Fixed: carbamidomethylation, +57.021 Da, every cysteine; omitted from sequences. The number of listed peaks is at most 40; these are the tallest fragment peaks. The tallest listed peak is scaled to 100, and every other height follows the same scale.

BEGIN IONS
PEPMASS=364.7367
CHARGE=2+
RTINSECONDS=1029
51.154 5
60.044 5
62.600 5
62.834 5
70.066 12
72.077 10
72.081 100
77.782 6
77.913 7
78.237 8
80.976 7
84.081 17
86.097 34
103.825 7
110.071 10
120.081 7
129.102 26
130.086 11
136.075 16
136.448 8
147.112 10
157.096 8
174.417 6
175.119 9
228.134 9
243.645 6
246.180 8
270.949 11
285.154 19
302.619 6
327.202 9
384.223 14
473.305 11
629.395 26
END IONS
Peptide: VGVQVVK
Reliability: 99%
Alternative assignments: nothing close
Elemental formula: C33H61N9O9
Calculated mass: 727.4592 Da
Precursor error: -0.5 ppm
Matched intensity: 59%
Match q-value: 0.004
Organism: Aspergillus brasiliensis
Neutral mass: 727.459 Da
Fragment annotation: {"y1": 147.112, "y2": 246.180, "y4": 473.305, "y6": 629.395, "b2": 157.096, "b4": 384.223, "y1-NH3": 130.086, "a2": 129.102, "int(VQ)": 228.134, "int(GVQ)": 285.154, "int(VQV)": 327.202, "Imm-V": 72.081, "Imm-K-NH3": 84.081}

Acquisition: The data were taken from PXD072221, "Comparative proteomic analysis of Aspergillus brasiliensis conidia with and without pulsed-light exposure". The analysed material came from Aspergillus brasiliensis CBS 101740. Sample details: strain: CBS 101740; material: conidia; treatment: pulsed light; dose: 1.24 J/cm2. For digestion, trypsin was used. The mass spectrometer was Q Exactive HF.